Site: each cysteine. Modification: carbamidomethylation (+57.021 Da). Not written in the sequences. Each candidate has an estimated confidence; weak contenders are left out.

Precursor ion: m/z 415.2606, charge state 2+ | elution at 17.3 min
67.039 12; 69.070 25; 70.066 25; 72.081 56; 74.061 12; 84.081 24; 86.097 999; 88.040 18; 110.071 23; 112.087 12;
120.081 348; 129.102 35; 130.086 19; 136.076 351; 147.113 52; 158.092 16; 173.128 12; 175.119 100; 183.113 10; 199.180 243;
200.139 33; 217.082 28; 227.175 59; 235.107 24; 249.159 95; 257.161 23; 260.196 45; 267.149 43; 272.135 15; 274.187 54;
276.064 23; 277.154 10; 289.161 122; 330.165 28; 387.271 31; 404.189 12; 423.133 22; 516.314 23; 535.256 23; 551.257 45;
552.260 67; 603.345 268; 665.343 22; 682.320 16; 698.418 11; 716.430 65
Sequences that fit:
  ILSEIVR (possible, 50%)
  LISELVR (possible, 50%)
I/L variants: identical fragment masses.
Peak labels for the leading candidate:
ion	m/z
y(1)	175.12
y(2)	274.19
y(3)	387.27
y(4)	516.31
y(5)	603.35
y(6)	716.43
b(2)	227.18
y(1)-NH3	158.09
y(2)-NH3	257.16
y(6)-H2O	698.42
a(2)	199.18
int. SE	217.08
int. LSE	330.17
V immonium	72.08
L/I immonium	86.10
R-NH3 immonium	112.09

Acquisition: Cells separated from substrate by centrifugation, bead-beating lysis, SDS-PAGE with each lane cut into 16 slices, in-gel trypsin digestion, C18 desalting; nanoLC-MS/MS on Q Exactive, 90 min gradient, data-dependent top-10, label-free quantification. Conditions of this sample: organism: SEM1b microbial consortium (Ruminiclostridium thermocellum, Coprothermobacter proteolyticus, Methanothermobacter thermautotrophicus and others); material: cells from culture; medium: spruce cellulose medium; time: 13 h. enzyme=trypsin. Spectra were recorded on Q Exactive using HCD fragmentation.